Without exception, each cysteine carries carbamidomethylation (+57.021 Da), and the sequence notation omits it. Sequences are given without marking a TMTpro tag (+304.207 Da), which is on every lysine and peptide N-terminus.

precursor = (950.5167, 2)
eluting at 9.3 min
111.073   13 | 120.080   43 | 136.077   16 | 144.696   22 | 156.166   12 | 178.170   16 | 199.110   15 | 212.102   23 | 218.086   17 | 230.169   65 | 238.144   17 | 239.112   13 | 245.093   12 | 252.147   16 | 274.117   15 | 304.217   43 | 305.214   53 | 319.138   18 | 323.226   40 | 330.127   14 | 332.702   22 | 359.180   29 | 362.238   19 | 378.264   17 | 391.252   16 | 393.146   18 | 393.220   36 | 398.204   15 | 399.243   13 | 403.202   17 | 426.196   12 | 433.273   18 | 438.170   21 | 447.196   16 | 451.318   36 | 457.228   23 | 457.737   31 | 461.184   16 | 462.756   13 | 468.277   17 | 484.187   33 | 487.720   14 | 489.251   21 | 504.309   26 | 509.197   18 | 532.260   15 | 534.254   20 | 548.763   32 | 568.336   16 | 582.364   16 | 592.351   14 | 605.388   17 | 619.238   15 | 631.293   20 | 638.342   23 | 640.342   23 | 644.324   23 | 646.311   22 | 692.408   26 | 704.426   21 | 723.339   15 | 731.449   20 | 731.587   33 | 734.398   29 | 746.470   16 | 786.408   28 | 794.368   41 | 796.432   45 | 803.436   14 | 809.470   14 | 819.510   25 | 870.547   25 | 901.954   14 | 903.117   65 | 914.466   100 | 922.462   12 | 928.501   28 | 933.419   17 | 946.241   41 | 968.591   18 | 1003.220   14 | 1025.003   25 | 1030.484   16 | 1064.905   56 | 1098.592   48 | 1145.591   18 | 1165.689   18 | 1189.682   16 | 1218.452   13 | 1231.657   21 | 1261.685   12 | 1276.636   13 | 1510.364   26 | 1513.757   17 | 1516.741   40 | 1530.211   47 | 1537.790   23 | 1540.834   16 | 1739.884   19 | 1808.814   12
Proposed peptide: YGNFQLYQMK, fairly confident, 90%
Modified residues: only the fixed ones | Molecular formula: C76[13C]14H136N16[15N]4O22S | Error: -1.1 ppm | Explained intensity: 15% | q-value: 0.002 | From protein: Interferon-induced protein with tetratricopeptide repeats 2 (IFIT2, P09913) | Residues: 377-386 | Protein's organism: Homo sapiens
Marked peaks: {"Imm-F": 120.080, "Imm-Y": 136.077, "intact tag": 305.214, "y1": 451.318, "b1": 468.277, "y2": 582.364, "y3-H2O": 692.408, "b4": 786.408, "b5": 914.466, "y7": 1261.685}

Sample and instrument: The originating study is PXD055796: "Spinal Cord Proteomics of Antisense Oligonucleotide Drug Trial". In terms of species, the sample is from Homo sapiens. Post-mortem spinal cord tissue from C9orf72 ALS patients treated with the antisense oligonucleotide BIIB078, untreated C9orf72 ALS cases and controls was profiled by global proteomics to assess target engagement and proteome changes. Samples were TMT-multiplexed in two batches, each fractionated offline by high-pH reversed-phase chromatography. Digestion was done with trypsin. How were the spectra acquired? On Orbitrap Astral, using HCD.